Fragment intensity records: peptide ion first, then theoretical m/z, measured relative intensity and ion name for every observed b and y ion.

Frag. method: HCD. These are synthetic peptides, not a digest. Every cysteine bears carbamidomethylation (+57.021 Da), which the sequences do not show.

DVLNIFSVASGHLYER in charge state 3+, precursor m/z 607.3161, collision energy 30
(175.119 10.4%) [y1] (215.103 74.6%) [b2] (304.162 5.3%) [y2] (328.187 16.4%) [b3]
(359.188 1.3%) [y5++] (387.698 3.0%) [y6++] (431.214 9.5%) [y7++] (442.230 17.1%) [b4]
(466.733 21.6%) [y8++] (467.225 17.1%) [y3] (516.267 19.6%) [y9++] (555.314 8.4%) [b5]
(559.783 46.6%) [y10++] (580.309 11.3%) [y4] (633.317 100.0%) [y11++] (689.859 34.4%) [y12++]
(717.368 9.8%) [y5] (746.881 35.3%) [y13++] (774.389 25.2%) [y6] (803.423 31.7%) [y14++]
(861.421 48.1%) [y7] (932.458 70.4%) [y8] (1031.527 20.7%) [y9] (1118.559 41.7%) [y10]
(1265.627 25.8%) [y11] (1378.711 1.5%) [y12]

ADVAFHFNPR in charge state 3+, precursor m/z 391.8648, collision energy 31
(175.119 23.4%) [y1] (187.071 16.5%) [b2] (272.172 22.7%) [y2] (286.140 16.7%) [b3]
(335.675 98.3%) [y5++] (386.215 21.7%) [y3] (409.209 17.2%) [y6++] (444.727 21.0%) [y7++]
(494.262 5.2%) [y8++] (533.283 100.0%) [y4] (551.775 4.2%) [y9++] (670.342 63.9%) [y5]
(817.410 28.5%) [y6] (888.448 21.2%) [y7]

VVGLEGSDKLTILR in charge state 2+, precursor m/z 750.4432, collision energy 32
(175.119 19.1%) [y1] (199.144 25.0%) [b2] (256.166 48.3%) [b3] (288.203 13.3%) [y2]
(369.250 6.3%) [b4] (401.287 3.9%) [y3] (473.290 1.8%) [y8++] (498.292 2.7%) [b5]
(501.801 12.1%) [y9++] (502.335 12.5%) [y4] (566.322 22.1%) [y10++] (615.419 13.4%) [y5]
(622.864 15.7%) [y11++] (651.375 100.0%) [y12++] (700.909 38.4%) [y13++] (743.514 20.5%) [y6]
(757.373 2.1%) [b8] (858.541 8.5%) [y7] (945.573 11.9%) [y8] (1002.594 57.8%) [y9]
(1131.637 52.1%) [y10] (1244.721 4.5%) [y11] (1301.742 45.2%) [y12] (1400.811 1.9%) [y13]

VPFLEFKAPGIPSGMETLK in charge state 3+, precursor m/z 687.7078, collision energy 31
(147.113 7.4%) [y1] (197.128 11.8%) [b2] (260.197 2.8%) [y2] (344.197 8.3%) [b3]
(361.245 4.4%) [y3] (431.721 62.5%) [y8++] (457.281 3.2%) [b4] (490.287 1.6%) [y4]
(515.292 1.5%) [b9++] (565.300 6.7%) [y11++] (600.345 5.9%) [b11++] (678.349 11.5%) [y6]
(733.392 5.8%) [b6] (738.400 3.1%) [y14++] (765.381 26.3%) [y7] (786.418 0.9%) [b15++]
(802.921 1.5%) [y15++] (859.463 5.8%) [y16++] (861.487 4.7%) [b7] (862.434 100.0%) [y8]
(932.524 9.3%) [b8] (932.997 7.8%) [y17++] (981.524 3.9%) [y18++] (1032.539 4.8%) [y10]
(1086.598 3.6%) [b10] (1129.592 21.7%) [y11] (1199.682 6.7%) [b11] (1200.629 7.6%) [y12]

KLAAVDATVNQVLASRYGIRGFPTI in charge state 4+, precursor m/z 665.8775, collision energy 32
(132.102 25.6%) [y1] (233.150 5.0%) [y2] (242.186 4.8%) [b2] (299.682 1.4%) [b6++]
(313.223 3.4%) [b3] (330.202 7.5%) [y3] (384.261 6.4%) [b4] (385.724 2.3%) [b8++]
(483.329 12.9%) [b5] (492.280 3.4%) [b10++] (534.292 1.3%) [y5] (556.309 10.7%) [b11++]
(590.335 1.5%) [y10++] (598.356 13.9%) [b6] (605.843 1.9%) [b12++] (633.851 13.2%) [y11++]
(669.370 42.1%) [y12++] (725.912 100.0%) [y13++] (770.441 32.2%) [b8] (775.446 60.2%) [y14++]
(777.769 9.0%) [b22+++] (839.475 28.3%) [y15++] (843.803 15.3%) [b24+++] (844.803 2.3%) [y24+++]
(869.509 11.4%) [b9] (896.497 66.7%) [y16++] (946.031 10.1%) [y17++] (983.552 3.6%) [b10]
(996.555 2.7%) [y18++] (1023.562 2.3%) [y9] (1032.073 2.9%) [y19++] (1111.611 3.5%) [b11]

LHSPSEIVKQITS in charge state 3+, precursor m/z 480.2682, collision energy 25
(106.050 93.8%) [y1] (207.098 51.9%) [y2] (251.150 75.2%) [b2] (326.158 9.0%) [b6++]
(338.182 32.3%) [b3] (382.701 10.5%) [b7++] (394.747 3.1%) [y7++] (432.235 3.5%) [b8++]
(435.235 3.1%) [b4] (448.240 3.0%) [y4] (496.282 4.6%) [b9++] (522.267 11.9%) [b5]
(551.311 27.5%) [y10++] (560.311 84.2%) [b10++] (576.335 36.1%) [y5] (616.854 100.0%) [b11++]
(651.310 82.0%) [b6] (667.377 45.8%) [b12++] (675.404 39.2%) [y6] (764.394 41.6%) [b7]
(788.488 8.5%) [y7] (863.462 51.9%) [b8] (991.557 18.2%) [b9]

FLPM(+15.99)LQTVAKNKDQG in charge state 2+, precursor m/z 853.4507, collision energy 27
(261.160 4.5%) [b2] (561.263 4.3%) [y5] (618.332 1.7%) [b5] (674.848 1.5%) [y12++]
(689.358 3.4%) [y6] (723.375 100.0%) [y13++] (746.391 1.6%) [b6] (751.905 3.6%) [b13++]
(760.395 7.3%) [y7] (779.917 4.4%) [y14++] (815.935 3.8%) [b14++] (859.463 3.3%) [y8]
(960.511 6.5%) [y9] (1088.569 3.9%) [y10] (1201.654 4.2%) [y11] (1445.742 4.6%) [y13]

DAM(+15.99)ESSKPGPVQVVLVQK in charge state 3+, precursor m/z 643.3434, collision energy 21
(147.113 4.4%) [y1] (187.071 8.0%) [b2] (244.166 2.7%) [y4++] (275.171 3.1%) [y2]
(334.107 32.2%) [b3] (374.240 3.8%) [y3] (383.158 1.5%) [b7++] (407.263 3.3%) [y7++]
(463.149 17.3%) [b4] (487.324 5.1%) [y4] (505.324 4.9%) [y9++] (550.181 10.5%) [b5]
(558.255 5.9%) [b11++] (582.361 21.3%) [y11++] (586.392 14.2%) [y5] (637.213 1.3%) [b6]
(646.408 11.0%) [y12++] (671.819 6.7%) [b13++] (685.461 16.7%) [y6] (689.924 44.5%) [y13++]
(721.353 3.6%) [b14++] (733.440 84.0%) [y14++] (797.962 100.0%) [y15++] (813.519 17.8%) [y7]
(827.429 2.4%) [b16++] (871.479 18.3%) [y16++] (919.383 2.4%) [b9] (1115.504 3.6%) [b11]
(1163.715 2.1%) [y11]

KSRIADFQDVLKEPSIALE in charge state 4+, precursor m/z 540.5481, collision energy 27
(148.060 100.0%) [y1] (261.145 38.3%) [y2] (336.195 3.2%) [b6++] (473.759 9.4%) [b8++]
(531.272 22.0%) [b9++] (543.298 3.8%) [b14+++] (572.309 27.0%) [b15+++] (580.807 16.7%) [b10++]
(610.004 43.8%) [b16+++] (629.350 2.7%) [y6] (633.683 79.4%) [b17+++] (637.349 15.9%) [b11++]
(671.377 10.3%) [b18+++] (671.383 10.3%) [b6] (701.396 5.9%) [b12++] (765.917 11.3%) [b13++]
(857.960 19.9%) [b15++] (894.475 5.2%) [y16++] (914.502 22.9%) [b16++] (950.020 54.2%) [b17++]